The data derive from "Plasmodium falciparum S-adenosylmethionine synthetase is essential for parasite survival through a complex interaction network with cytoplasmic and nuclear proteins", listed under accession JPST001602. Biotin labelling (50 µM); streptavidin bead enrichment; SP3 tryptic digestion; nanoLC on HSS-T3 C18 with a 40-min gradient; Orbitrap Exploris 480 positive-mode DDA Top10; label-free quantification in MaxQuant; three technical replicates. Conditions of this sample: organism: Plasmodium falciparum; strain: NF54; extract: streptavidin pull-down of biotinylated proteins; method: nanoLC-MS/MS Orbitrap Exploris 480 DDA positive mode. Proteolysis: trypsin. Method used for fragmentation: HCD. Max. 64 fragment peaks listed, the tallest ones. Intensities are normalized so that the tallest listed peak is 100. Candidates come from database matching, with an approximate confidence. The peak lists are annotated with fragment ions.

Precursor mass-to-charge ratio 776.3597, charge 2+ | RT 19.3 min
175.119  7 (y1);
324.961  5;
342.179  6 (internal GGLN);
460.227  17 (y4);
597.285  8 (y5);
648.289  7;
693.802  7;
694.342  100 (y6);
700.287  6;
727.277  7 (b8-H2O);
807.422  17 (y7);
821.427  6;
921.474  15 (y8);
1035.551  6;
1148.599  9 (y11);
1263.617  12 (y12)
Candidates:
  GAC[+57.0215]DGGLNIPHGNNR, probability 0.99
Mods: carbamidomethylation on C3 | Monoisotopic mass: 1550.7008 Da | Mass error: +2.6 ppm | Stretches of unproven order: G1-C3, G5-L7, G12-N14